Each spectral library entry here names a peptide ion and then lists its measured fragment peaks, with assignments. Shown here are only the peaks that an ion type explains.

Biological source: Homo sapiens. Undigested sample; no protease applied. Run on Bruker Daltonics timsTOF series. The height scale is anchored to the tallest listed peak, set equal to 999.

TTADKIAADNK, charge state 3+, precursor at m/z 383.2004
261.151 : 57 "y2",
376.188 : 135 "y3",
416.210 : 134 "TADK internal",
428.240 : 308 "ADKI internal",
447.213 : 363 "y4",
473.246 : 167 "y9²⁺",
518.253 : 999 "y5",
614.308 : 202 "y6-NH3",
630.331 : 147 "b6",
631.337 : 902 "y6",
741.432 : 114 "y7-H2O",
759.428 : 336 "y7",
856.450 : 175 "y8-H2O",
874.465 : 404 "y8",
928.480 : 186 "y9-NH3"
ID confidence: very high

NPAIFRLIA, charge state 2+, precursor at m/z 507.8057
266.114 : 36 "b3-NH3",
396.227 : 27 "b4",
417.260 : 36 "IFR internal",
472.320 : 57 "y4",
499.297 : 62 "precursor-NH3²⁺",
585.355 : 26 "PAIFR internal",
619.387 : 687 "y5",
682.370 : 44 "b6-NH3",
699.392 : 99 "b6",
732.473 : 999 "y6",
795.445 : 42 "b7-NH3",
803.510 : 760 "y7",
900.548 : 227 "y8",
908.529 : 28 "b8-NH3"
ID confidence: very high